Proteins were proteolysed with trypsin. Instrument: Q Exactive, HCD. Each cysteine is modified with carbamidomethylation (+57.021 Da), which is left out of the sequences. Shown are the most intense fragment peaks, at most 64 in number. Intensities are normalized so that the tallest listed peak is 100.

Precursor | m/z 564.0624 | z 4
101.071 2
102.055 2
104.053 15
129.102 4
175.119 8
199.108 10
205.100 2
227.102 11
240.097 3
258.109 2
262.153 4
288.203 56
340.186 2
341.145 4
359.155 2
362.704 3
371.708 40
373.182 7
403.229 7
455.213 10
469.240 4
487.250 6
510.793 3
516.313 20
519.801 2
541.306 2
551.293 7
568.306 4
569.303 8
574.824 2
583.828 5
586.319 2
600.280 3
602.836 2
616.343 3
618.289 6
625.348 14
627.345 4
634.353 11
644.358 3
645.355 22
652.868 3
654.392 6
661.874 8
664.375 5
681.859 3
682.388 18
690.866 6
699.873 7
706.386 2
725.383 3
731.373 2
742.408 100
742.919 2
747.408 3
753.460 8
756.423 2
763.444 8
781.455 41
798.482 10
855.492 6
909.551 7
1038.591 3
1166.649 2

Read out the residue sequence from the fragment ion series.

The neutral mass calculated from the precursor m/z 564.0624 and charge 4+ is 2252.220 Da.

The y series goes from the C-terminus, and its starting value is water plus a proton (19.018):
y1 175.119: +156.101 = R
y2 288.203: +113.084 = L/I
y3 403.229: +115.026 = D
y4 516.313: +113.084 = L/I
y5 645.355: +129.042 = E
y6 742.408: +97.053 = P
y7 855.492: +113.084 = L/I
Step from the last y ion to MH+: 1397.74 = a gap, left open

b ions read from the N-terminal end; the starting point is a proton (1.007):
b? 373.182: +372.175 = a mass that would fit W + W
b? 569.303: +196.121 = perhaps P + V (order unknown)
b? 682.388: +113.085 = L/I
b? 781.455: +99.067 = V
b? 909.551: +128.096 = K
b? 1038.591: +129.040 = E
b? 1166.649: +128.058 = Q

b 1166.649 plus y 855.492 differs from the neutral mass plus two protons by 232.09 = perhaps M + T (order unknown)

Combined: (372.175 Da)(196.121 Da)LVKEQ(232.09 Da)LPELDLR. These steps give only the mass of each gap. I and L are not distinguished.

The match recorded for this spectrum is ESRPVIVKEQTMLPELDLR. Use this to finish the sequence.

- ESR: calculated 372.176, observed 372.175
- PV: calculated 196.121, observed 196.121
- TM: calculated 232.088, observed 232.09
Peptide mass: 2252.220 Da (calculated).

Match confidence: firm, 99%
Ion assignments: y(6) (742.41) | y(2) (288.20) | b(7) (781.46) | y(6)^2 (371.71) | y(5) (645.36) | y(4) (516.31) | b(6) (682.39) | immonium M (104.05) | b(11)-H2O^2 (625.35) | PE internal (227.10) | b(11)^2 (634.35) | PELD internal (455.21) | PE-CO internal (199.11) | b(5) (569.30) | b(7)-H2O (763.44) | a(7) (753.46) | y(1) (175.12) | b(5)-H2O (551.29) | b(3) (373.18) | b(12)^2 (699.87) | y(3) (403.23) | b(8) (909.55) | b(12)-H2O^2 (690.87) | KEQT internal (487.25) | a(6) (654.39) | y(7) (855.49) | b(10)^2 (583.83) | b(6)-H2O (664.38) | y(5)-H2O (627.35) | EQT-H2O internal (341.15) | b(9) (1038.59) | b(9)-H2O^2 (510.79) | b(13)-H2O^2 (747.41) | y(6)-NH3 (725.38) | EQ-H2O internal (240.10) | y(6)-H2O^2 (362.70) | b(10) (1166.65) | a(5) (541.31) | EQ internal (258.11) | b(10)-H2O^2 (574.82) | EQT internal (359.16) | immonium Q (101.07) | LPE internal (340.19) | b(9)^2 (519.80) | a(1) (102.06)